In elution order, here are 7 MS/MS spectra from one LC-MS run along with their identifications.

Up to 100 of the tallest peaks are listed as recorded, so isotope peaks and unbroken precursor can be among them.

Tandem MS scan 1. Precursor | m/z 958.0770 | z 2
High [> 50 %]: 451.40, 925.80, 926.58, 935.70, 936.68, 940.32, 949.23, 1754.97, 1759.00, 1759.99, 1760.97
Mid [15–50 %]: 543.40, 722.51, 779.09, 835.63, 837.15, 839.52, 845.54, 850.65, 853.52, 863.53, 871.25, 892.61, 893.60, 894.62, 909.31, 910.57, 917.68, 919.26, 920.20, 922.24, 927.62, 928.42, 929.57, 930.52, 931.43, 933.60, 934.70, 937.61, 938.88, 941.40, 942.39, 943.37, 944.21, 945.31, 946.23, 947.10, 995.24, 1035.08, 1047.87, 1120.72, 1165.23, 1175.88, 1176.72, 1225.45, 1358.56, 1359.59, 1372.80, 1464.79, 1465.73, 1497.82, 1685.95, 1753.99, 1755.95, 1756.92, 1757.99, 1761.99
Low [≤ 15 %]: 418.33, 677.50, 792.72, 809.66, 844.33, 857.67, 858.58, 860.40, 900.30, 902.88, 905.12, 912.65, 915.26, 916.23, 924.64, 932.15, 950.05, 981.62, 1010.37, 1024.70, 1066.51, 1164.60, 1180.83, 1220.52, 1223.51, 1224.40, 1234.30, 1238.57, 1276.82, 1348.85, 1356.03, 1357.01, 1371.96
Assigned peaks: 543.40 y5 | 835.63 y7 +YE | 1497.82 y10 +K(tmtpro)ET | 418.33 b1 +(tmtpro)-L | 850.65 b2 +K(tmtpro) | 1372.80 b6 | 722.51 b7++ +A | 779.09 b8++ +L | 949.23 precursor-H2O++
Candidate peptides: {"(tmtpro)-LK(tmtpro)ETYEALLAR": "90%"}
Elemental formula: C75[13C]14H149N17[15N]4O24 | Matched intensity: 11% | Bond coverage: 6 of 10 | Neutral mass: 1914.139 Da

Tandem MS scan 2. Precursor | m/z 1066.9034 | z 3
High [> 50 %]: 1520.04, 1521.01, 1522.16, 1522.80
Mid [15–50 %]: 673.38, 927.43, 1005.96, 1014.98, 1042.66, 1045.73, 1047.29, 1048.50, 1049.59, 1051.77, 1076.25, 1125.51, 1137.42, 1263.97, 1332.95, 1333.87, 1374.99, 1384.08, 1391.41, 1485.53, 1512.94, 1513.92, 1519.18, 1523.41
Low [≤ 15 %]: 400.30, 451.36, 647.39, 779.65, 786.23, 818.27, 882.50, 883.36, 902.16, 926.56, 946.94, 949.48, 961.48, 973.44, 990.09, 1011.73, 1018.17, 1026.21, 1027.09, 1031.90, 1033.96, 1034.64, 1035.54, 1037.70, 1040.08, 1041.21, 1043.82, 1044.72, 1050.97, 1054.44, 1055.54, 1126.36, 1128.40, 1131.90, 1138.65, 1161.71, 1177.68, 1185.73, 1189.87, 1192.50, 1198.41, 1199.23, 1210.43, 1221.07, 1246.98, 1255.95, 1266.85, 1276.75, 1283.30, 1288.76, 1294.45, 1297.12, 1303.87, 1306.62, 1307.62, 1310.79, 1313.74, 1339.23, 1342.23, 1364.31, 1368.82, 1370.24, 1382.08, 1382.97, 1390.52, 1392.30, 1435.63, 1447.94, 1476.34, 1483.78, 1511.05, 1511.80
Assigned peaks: 400.30 y3 +PQR | 673.38 y6 +SSV | 949.48 y8 +FE | 1177.68 y10 +EV | 1306.62 y11 +E | 1435.63 y12 +E | 1128.40 y16++ | 1276.75 y19++ +LAL | 1384.08 y21++ +TL | 647.39 b3 +(tmtpro)-QTL | 818.27 b9++ | 882.50 b10++ +E | 1011.73 b12++ +EE | 1076.25 b13++ +E | 1199.23 b15++ +VF | 1263.97 b16++ +E | 1512.94 b21++ | 1288.76 y11-H2O | 926.56 b6-H2O | 1391.41 b19-H2O++
Candidate peptides: {"(tmtpro)-QTLLALEK(tmtpro)EEEEEVFESSVPQR": "99%"}
Elemental formula: C128[13C]14H230N30[15N]4O48 | Matched intensity: 18% | Bond coverage: 13 of 21 | Neutral mass: 3197.688 Da

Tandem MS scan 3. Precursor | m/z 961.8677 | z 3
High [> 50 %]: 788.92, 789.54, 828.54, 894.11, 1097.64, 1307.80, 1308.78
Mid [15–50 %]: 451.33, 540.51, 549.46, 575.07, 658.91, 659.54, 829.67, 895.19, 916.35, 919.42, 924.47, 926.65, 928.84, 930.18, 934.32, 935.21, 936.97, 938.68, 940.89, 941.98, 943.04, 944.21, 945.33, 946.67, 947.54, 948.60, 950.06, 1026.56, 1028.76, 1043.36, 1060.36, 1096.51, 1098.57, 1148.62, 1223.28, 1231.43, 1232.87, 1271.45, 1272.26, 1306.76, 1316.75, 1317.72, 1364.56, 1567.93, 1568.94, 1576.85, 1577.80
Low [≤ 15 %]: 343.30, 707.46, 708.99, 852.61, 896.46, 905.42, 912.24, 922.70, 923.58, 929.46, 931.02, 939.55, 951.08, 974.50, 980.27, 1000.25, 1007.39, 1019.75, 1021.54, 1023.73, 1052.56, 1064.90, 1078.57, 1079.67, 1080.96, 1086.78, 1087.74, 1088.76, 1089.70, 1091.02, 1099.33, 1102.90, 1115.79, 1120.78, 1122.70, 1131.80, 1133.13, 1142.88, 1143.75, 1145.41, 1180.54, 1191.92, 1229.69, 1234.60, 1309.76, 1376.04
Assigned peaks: 343.30 y3 +APR | 707.46 y7 | 1148.62 y12 | 1316.75 y14 +PA | 658.91 y14++ | 1576.85 y16 +PY | 788.92 y16++ | 894.11 y18++ +PL | 929.46 y19++ +A | 980.27 y20++ +T | 1028.76 y21++ +P | 1120.78 y23++ +LA | 828.54 b5 | 1026.56 b7 +PT | 1097.64 b8 +A | 1307.80 b10 +PL | 1567.93 b12 +PY | 1271.45 b23++ | 1306.76 b24++ +A | 829.67 b5 isotope | 1098.57 b8 isotope | 1308.78 b10 isotope | 1317.72 y14 isotope | 1568.94 b12 isotope | 1577.80 y16 isotope
Candidate peptides: {"(tmtpro)-LPELAPTAPLPYPAPEASGPPAVAPR": "90%"}
Elemental formula: C128[13C]7H212N30[15N]2O37 | Matched intensity: 38% | Bond coverage: 11 of 25 | Neutral mass: 2882.581 Da

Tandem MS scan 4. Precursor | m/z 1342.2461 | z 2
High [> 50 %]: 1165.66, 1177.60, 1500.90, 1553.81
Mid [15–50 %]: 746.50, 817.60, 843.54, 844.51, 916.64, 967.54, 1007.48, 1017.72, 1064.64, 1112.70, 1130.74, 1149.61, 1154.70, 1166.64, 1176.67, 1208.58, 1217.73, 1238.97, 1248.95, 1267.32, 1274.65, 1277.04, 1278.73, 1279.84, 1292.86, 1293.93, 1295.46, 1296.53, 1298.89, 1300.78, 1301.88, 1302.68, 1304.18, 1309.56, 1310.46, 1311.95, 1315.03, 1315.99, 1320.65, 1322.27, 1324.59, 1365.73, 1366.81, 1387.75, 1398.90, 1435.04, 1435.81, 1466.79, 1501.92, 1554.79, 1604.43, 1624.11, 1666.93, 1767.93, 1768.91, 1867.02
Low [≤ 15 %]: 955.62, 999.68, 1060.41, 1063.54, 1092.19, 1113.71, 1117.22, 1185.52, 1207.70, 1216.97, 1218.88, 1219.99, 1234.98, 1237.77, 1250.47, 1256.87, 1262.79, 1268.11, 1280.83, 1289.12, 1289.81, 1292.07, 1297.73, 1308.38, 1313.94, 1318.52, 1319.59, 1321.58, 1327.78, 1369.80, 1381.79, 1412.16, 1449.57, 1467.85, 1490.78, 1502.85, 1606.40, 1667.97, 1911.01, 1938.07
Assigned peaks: 955.62 y9 | 1165.66 y11 +PL | 1278.73 y12 +L | 1365.73 y13 +S | 1466.79 y14 +T | 1553.81 y15 +S | 1666.93 y16 +L | 1767.93 y17 +T | 1867.02 y18 +V | 1938.07 y19 +A | 746.50 b4 | 817.60 b5 +A | 916.64 b6 +V | 1017.72 b7 +T | 1130.74 b8 +L | 1217.73 b9 +S | 999.68 b7-H2O | 1112.70 b8-H2O | 1300.78 b10-H2O | 1500.90 b12-H2O | 1166.64 y11 isotope | 1218.88 b9 isotope | 1301.88 b10-H2O isotope | 1366.81 y13 isotope | 1467.85 y14 isotope | 1554.79 y15 isotope | 1667.97 y16 isotope | 1768.91 y17 isotope
Candidate peptides: {"(tmtpro)-LAQEAVTLSTSLPLSSSSSVFVR": "90%"}
Elemental formula: C112[13C]7H200N28[15N]2O39 | Matched intensity: 39% | Bond coverage: 10 of 22 | Neutral mass: 2682.478 Da

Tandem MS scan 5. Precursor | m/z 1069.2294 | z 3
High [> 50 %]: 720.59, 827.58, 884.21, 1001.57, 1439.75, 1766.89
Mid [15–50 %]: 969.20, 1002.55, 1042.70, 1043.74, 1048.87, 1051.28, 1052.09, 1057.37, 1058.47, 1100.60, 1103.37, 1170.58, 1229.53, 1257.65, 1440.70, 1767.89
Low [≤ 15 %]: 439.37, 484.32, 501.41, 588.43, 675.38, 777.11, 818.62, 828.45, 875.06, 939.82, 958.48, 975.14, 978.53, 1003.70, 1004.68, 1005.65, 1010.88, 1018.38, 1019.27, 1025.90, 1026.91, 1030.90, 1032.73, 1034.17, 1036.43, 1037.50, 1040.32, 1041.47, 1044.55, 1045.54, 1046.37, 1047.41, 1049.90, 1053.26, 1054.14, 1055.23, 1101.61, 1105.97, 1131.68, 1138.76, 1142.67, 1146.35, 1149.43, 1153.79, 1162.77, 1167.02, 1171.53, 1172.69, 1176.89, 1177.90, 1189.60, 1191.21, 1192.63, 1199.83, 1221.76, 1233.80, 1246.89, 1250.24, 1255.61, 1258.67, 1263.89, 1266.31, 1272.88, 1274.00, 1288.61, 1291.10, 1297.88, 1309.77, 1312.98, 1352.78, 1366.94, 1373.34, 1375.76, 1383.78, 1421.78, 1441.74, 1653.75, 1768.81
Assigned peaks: 588.43 y5 | 675.38 y6 +S | 1001.57 y10 | 1100.60 y11 +V | 1229.53 y12 +E | 1439.75 y14 +PL | 720.59 y14++ | 777.11 y15++ +I | 975.14 y19++ | 1018.38 y20++ +S | 1057.37 b6 | 1170.58 b7 +L | 1257.65 b8 +S | 1653.75 b12 | 827.58 b12++ | 1766.89 b13 +I | 884.21 b13++ | 1103.37 b17++ | 1266.31 b21++ | 1309.77 b22++ +S | 1421.78 y14-H2O | 875.06 b13-H2O++ | 1221.76 b20-H2O++ | 501.41 y4 or y10++ | 1142.67 b18-H2O++ or a7 | 1002.55 y10 isotope | 1058.47 b6 isotope | 1101.61 y11 isotope | 1171.53 b7 isotope | 1258.67 b8 isotope | 1440.70 y14 isotope | 1767.89 b13 isotope
Candidate peptides: {"(tmtpro)-YSWTSQLSPADLIPLEVPTGASSPTQR": "90%"}
Elemental formula: C137[13C]7H226N34[15N]2O46 | Matched intensity: 55% | Bond coverage: 10 of 26 | Neutral mass: 3204.666 Da

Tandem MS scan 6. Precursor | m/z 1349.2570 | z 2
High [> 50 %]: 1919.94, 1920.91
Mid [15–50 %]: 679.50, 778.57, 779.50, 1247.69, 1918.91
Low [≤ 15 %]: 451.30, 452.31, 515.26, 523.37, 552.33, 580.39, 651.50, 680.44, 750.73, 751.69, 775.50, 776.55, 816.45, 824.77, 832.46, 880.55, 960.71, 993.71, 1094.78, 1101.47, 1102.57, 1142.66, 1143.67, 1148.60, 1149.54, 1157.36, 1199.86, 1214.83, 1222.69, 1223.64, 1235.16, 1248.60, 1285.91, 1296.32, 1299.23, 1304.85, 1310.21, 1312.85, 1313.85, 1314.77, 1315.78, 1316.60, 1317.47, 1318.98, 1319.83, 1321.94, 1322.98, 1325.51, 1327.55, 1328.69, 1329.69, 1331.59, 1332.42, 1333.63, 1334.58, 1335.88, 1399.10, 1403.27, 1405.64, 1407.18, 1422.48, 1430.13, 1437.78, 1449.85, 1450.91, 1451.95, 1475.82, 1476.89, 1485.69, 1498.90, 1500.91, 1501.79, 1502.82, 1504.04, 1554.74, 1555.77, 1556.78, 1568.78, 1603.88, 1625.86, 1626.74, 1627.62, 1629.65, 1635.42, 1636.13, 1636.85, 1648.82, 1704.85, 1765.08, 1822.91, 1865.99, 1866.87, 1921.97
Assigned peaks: 451.30 y1 +K(tmtpro) | 552.33 y2 +T | 880.55 y5 +SQL | 993.71 y6 +L | 1094.78 y7 +T | 1222.69 y8 +Q | 1450.91 y10 +VE | 1765.08 y13 +TNV | 1865.99 y14 +T | 832.46 b4 | 1148.60 b7 +TTN | 1247.69 b8 +V | 1475.82 b10 +VE | 1603.88 b11 +Q | 1704.85 b12 +T | 1329.69 b9-NH3 | 1149.54 b7 isotope | 1223.64 y8 isotope | 1248.60 b8 isotope | 1451.95 y10 isotope | 1476.89 b10 isotope | 1866.87 y14 isotope
Candidate peptides: {"(tmtpro)-VNQWTTNVVEQTLSQLTK(tmtpro)": "90%"}
Elemental formula: C107[13C]14H199N27[15N]4O37 | Matched intensity: 17% | Bond coverage: 10 of 17 | Neutral mass: 2696.499 Da

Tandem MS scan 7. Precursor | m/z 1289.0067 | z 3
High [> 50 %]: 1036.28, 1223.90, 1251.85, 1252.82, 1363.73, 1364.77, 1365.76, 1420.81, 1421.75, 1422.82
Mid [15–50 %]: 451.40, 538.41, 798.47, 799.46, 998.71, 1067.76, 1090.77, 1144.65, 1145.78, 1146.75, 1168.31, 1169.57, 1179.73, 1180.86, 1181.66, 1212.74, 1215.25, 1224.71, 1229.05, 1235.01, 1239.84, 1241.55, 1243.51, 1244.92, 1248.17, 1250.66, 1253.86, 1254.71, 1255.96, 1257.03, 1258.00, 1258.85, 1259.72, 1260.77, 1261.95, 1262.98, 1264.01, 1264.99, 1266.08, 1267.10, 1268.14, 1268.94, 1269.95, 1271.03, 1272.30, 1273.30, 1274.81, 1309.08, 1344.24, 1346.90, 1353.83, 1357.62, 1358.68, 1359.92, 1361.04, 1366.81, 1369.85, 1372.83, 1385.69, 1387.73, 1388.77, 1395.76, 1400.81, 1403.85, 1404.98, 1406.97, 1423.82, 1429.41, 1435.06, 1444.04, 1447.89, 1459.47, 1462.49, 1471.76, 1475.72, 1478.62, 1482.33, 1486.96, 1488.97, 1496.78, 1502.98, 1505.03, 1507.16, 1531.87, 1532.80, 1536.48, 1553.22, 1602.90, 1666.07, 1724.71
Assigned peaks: 451.40 y1 +K(tmtpro) | 538.41 y2 +S | 798.47 y4 +EM | 998.71 y6 +SL | 1145.78 y7 +F | 1258.85 y8 +I | 1387.73 y9 +E | 1531.87 y11 +GS | 1251.85 y21++ | 1179.73 b9 | 1250.66 b10 +A | 1363.73 b11 +L | 1420.81 b12 +G | 1239.84 b23++ | 1602.90 y12 or y28++ | 1146.75 y7 isotope | 1364.77 b11 isotope | 1388.77 y9 isotope | 1421.75 b12 isotope
Candidate peptides: {"(tmtpro)-TAIAMGMAQALGPDTPFTAIAGSEIFSLEMSK(tmtpro)": "90%"}
Elemental formula: C159[13C]14H280N36[15N]4O52S3 | Matched intensity: 27% | Bond coverage: 12 of 31 | Neutral mass: 3863.998 Da

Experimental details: The sample derives from Homo sapiens. HEK293T cells were subjected to Torin1 treatment or withdrawal of single amino acids, and newly synthesized proteins were labelled with azidohomoalanine, enriched on streptavidin and quantified by TMTpro 16plex. Trypsin digestion with RapiGest, TMTpro 16plex labelling, C18 SPE, Accucore150 column 180 min gradient, Orbitrap Fusion Lumos, MS3 TMT with real-time search. Cleavage enzyme: trypsin. Tandem mass spectra were obtained on Orbitrap Fusion Lumos by means of CID fragmentation. Low-resolution MS/MS; allow 0.5 m/z on fragment masses.